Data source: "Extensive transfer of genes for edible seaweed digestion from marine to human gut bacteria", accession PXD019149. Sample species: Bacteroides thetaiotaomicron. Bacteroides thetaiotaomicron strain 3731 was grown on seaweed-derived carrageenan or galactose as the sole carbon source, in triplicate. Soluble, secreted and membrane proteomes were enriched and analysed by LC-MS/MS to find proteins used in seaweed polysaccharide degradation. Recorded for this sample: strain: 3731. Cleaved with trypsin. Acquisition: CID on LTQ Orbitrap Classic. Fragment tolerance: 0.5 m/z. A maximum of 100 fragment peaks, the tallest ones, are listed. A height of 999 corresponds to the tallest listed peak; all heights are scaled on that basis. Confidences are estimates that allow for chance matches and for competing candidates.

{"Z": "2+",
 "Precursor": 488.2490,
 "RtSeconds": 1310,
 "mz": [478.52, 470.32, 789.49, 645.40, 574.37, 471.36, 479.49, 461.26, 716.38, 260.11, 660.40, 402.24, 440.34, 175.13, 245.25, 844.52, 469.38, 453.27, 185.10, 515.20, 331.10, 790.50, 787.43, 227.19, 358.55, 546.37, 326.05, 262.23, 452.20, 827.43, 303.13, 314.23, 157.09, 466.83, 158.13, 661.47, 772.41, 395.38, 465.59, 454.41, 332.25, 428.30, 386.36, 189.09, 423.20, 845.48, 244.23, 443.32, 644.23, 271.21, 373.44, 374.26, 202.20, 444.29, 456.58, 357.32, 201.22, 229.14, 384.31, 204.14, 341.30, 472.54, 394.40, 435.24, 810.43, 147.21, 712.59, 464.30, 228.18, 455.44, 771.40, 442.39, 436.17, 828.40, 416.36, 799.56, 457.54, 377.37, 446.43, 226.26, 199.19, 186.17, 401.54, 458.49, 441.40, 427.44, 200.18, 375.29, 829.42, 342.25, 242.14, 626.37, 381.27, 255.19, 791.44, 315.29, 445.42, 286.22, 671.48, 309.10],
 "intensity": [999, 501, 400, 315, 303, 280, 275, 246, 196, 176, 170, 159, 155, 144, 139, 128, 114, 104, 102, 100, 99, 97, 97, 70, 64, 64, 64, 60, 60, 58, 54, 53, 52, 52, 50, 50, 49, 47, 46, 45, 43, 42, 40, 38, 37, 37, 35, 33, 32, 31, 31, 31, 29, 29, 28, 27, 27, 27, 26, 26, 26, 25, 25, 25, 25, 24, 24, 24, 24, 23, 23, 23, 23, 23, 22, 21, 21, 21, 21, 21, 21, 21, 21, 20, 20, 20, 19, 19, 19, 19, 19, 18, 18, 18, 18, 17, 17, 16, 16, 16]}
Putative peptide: MGAAAIEQGK
Reliability: very strong
Precursor error: -2.1 ppm; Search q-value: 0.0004
Fragment assignments: {"147.21": "y(1)", "189.09": "b(2)", "204.14": "y(2)", "242.14": "b(3)-H2O", "260.11": "b(3)", "303.13": "a(4)", "331.10": "b(4)", "332.25": "y(3)", "402.24": "b(5)", "461.26": "y(4)", "515.20": "b(6)", "574.37": "y(5)", "644.23": "b(7)", "645.40": "y(6)", "716.38": "y(7)", "772.41": "b(8)", "787.43": "y(8)", "827.43": "y(9)-NH3", "828.40": "y(9)-NH3 iso1", "844.52": "y(9)", "845.48": "y(9) iso1"}